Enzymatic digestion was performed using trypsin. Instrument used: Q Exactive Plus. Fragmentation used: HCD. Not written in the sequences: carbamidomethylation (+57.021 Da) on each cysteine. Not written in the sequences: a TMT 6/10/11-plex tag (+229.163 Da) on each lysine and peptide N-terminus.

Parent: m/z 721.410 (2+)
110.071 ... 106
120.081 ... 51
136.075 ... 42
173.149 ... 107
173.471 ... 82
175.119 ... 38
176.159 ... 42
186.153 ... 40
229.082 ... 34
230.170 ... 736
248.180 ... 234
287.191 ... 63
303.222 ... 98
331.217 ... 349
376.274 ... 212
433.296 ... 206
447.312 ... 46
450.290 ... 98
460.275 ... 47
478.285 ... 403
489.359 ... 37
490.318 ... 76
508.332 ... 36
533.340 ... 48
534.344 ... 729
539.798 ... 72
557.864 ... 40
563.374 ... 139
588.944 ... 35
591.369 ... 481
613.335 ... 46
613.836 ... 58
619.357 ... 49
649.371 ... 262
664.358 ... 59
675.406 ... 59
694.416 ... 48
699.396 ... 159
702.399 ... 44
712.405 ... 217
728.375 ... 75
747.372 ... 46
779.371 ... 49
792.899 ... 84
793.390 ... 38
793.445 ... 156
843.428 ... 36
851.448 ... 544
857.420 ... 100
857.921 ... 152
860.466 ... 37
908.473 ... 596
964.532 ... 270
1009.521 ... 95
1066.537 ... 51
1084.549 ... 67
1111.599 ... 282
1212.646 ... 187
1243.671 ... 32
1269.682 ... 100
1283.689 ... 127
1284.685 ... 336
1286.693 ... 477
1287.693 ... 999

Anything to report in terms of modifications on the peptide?
No.

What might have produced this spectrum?
TFLMADTGK (prob. 99%)

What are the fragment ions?
230.17,intact tag
534.34,y3+
908.47,b6+
851.45,y6+
591.37,b3+
478.29,b2+
331.22,b1+
1111.60,y8+
964.53,y7+
649.37,y4+
712.41,precursor-H2O++
376.27,y1+
433.30,y2+
793.45,b5+
563.37,a3+
450.29,a2+
303.22,a1+
1009.52,b7+
120.08,imm. F
1066.54,b8+
460.28,b2-H2O+
702.40,y5-H2O+

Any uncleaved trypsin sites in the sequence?
No missed sites.

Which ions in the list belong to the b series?
b1, b2, b3, b5, b6, b7 and b8.